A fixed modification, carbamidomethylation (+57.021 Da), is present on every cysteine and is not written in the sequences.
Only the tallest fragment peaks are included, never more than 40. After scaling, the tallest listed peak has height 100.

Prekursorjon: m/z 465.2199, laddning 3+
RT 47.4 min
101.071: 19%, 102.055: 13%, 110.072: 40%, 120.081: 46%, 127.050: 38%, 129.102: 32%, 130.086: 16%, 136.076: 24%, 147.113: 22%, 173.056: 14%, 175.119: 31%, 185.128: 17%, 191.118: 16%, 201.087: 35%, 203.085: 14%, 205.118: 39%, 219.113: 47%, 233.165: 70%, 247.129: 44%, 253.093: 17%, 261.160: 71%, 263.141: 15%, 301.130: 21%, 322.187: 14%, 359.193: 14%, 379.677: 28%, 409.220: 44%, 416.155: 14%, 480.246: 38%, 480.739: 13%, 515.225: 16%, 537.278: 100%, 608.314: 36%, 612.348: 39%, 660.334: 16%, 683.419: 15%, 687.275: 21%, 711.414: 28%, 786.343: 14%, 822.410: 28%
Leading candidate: GDVYHDVAGASFR
Reliability: 0.99
Mods: none
Matched intensity: 37%
Bonds covered: 8 of 12
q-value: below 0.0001
Precursor neutral mass: 1392.638 Da
Fragment annotation:
mz,ion
175.119,y1
322.187,y2
409.220,y3
537.278,y5
608.314,y6
822.410,y8
173.056,b2
687.275,b6
786.343,b7
416.155,int(YHD)
515.225,int(DVYH)
110.072,imm. H
120.081,imm. F
136.076,imm. Y

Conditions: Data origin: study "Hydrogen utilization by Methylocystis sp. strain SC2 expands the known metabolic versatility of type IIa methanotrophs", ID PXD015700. Species: Methylocystis hydrogenophila. Cell pellets lysed by sonication in 2% sodium deoxycholate with TCEP at 95 °C, alkylated with iodoacetamide, digested with LysC and trypsin, SDC removed with TFA, C18 desalted; label-free LC-MS/MS on Q Exactive. Sample conditions: strain: SC2; material: cells. Digestion protease: trypsin. The spectra were recorded on Q Exactive.